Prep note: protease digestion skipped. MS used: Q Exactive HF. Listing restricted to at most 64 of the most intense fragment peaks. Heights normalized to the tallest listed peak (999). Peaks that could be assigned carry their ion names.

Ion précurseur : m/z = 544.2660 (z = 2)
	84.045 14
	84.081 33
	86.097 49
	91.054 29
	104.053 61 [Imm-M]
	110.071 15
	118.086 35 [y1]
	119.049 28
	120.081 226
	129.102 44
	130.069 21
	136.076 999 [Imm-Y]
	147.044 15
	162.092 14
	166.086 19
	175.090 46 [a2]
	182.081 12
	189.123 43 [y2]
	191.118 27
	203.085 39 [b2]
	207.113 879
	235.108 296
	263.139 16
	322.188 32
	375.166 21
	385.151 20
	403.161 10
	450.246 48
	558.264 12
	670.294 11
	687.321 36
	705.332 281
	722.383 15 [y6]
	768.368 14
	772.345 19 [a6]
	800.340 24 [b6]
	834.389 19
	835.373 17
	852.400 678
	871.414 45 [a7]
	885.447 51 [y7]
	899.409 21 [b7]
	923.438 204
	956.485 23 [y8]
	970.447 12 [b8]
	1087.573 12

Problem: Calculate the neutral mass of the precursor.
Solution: Evaluating 2 × (m/z − 1.00728) gives 1086.517 Da.

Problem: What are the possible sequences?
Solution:
* MAYDRYVAV (0.99)